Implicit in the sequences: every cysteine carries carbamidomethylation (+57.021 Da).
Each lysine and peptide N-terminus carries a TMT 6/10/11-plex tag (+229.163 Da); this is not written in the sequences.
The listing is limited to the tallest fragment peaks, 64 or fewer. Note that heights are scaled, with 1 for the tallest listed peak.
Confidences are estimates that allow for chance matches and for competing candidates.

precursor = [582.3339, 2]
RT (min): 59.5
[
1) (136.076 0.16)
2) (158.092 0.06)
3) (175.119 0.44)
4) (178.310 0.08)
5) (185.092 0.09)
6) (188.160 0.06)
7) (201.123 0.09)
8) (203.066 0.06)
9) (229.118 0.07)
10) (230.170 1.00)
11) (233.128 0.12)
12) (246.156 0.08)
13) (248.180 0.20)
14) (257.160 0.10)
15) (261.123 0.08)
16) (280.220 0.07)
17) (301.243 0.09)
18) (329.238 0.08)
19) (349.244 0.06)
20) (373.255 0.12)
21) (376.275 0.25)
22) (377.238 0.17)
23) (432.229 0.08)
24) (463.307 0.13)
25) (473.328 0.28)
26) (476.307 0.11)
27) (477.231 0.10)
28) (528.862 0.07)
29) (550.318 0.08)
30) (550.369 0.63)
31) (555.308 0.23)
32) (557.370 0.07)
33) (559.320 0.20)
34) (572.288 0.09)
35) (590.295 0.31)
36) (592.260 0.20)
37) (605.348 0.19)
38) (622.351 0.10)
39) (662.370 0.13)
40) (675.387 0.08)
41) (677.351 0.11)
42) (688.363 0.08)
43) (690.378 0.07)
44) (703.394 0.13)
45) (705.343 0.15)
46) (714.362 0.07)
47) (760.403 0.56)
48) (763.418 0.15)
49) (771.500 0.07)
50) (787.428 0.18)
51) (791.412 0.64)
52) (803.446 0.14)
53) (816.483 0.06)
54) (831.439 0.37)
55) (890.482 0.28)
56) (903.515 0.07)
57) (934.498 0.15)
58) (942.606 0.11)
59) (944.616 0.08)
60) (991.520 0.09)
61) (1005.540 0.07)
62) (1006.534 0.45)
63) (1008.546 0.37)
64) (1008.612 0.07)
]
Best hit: FVEGEVVR (very high, 99%)
Mods: only the fixed ones | Elemental formula: C50[13C]4H87N12[15N]O15 | Monoisotopic mass: 1162.6549 Da | Explained intensity: 35% | Cleavages seen: 7 of 7
Assignments: 230.170 (whole tag) | 791.412 (b5) | 175.119 (y1) | 890.482 (b6) | 559.320 (y5) | 605.348 (b3) | 787.428 (y7) | 377.238 (b1) | 763.418 (a5) | 662.370 (b4) | 373.255 (y3) | 476.307 (b2) | 257.160 (y2-NH3) | 688.363 (y6) | 158.092 (y1-NH3) | 349.244 (a1)

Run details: Organism of origin: Mus musculus. Sample conditions: material: jejunal tissue. Digestion protease: trypsin. MS/MS on Orbitrap Fusion Lumos, fragmentation by HCD.